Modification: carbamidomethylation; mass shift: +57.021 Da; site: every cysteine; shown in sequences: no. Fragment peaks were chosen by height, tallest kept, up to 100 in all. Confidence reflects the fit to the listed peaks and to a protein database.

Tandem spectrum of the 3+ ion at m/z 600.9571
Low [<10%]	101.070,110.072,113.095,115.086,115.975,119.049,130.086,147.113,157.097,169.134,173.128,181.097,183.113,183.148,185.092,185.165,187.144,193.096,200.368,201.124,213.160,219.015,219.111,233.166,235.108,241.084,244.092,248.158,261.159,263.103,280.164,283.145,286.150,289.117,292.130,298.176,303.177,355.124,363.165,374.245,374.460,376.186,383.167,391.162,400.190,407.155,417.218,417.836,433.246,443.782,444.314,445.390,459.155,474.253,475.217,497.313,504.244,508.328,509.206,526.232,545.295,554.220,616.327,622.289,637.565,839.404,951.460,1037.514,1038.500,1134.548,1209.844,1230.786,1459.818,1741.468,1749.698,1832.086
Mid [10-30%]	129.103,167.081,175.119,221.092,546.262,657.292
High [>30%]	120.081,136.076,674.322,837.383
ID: YGADFLPSLYQENQR
Match confidence: 99%
Not ruled out: nothing close
Chemical formula: C81H117N21O26
Calculated mass: 1799.8479 Da
Share of listed intensity explained: 72%
Bonds covered: 12 of 14
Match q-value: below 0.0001
From protein: Lipoprotein (TPHV1_20210, A0A0B7GT70)
Location: 176-190
Precursor neutral mass: 1799.849 Da
Order not fixed by the main ion series: Y1-G2, S8-L9
Ion assignments:
ion	m/z
imm. Q	101.070
imm. F	120.081
imm. Y	136.076
internal PS-CO	157.097
internal PS-H2O	167.081
internal SL-CO	173.128
y1	175.119
internal SL-H2O	183.113
internal PS	185.092
a2	193.096
internal SL	201.124
b2	221.092
internal FL-CO	233.166
internal DF-CO	235.108
internal EN	244.092
internal FL	261.159
internal DF	263.103
internal LPS-H2O	280.164
y2-NH3	286.150
b3	292.130
internal LPS	298.176
y2	303.177
internal DFL	376.186
internal GADF	391.162
y3-NH3	400.190
b4	407.155
y3	417.218
a5	526.232
y4	546.262
b5	554.220
y5-NH3	657.292
y5	674.322
y6	837.383
y8	1037.514
y9	1134.548

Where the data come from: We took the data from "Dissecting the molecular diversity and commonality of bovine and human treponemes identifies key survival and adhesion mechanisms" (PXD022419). Conditions of this sample: material: cell pellet. Protease for the digest: trypsin. Mass spectrometer: Q Exactive.